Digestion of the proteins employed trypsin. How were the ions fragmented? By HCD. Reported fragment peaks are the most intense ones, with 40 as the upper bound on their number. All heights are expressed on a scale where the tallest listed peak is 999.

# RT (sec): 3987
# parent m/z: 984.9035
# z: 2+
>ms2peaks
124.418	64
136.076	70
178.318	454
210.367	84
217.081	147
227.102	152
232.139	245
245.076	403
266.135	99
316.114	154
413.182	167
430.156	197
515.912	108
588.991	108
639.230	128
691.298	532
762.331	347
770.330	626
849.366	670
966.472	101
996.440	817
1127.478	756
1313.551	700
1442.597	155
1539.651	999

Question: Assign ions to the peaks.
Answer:
m/z 217.08: a2
m/z 227.10: int. PE
m/z 232.14: y2
m/z 245.08: b2
m/z 316.11: b3
m/z 413.18: int. PEW
m/z 430.16: b4
m/z 639.23: b6-NH3
m/z 691.30: y7
m/z 762.33: y8
m/z 770.33: y14 2+
m/z 849.37: y9
m/z 996.44: y10
m/z 1127.48: y11
m/z 1313.55: y12
m/z 1442.60: y13
m/z 1539.65: y14

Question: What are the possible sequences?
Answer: DEANPEWMFSAGGTEDGR - 0.99

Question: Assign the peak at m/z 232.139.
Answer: The signal at m/z 232.139 corresponds to y2, namely the last 2 residues (GR), charge 1+.

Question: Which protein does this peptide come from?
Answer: Prolyl endopeptidase (AAT19DRAFT_14232, A0A2T0AB22, Rhodotorula toruloides), residues 313 to 330; number of other genes with the same peptide: 2.

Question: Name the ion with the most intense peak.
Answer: m/z 1539.651 is assigned as y14, that is, the last 14 residues (PEWMFSAGGTEDGR), charge 1+.

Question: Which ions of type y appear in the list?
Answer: y2, y7, y8, y9, y10, y11, y12, y13 and y14.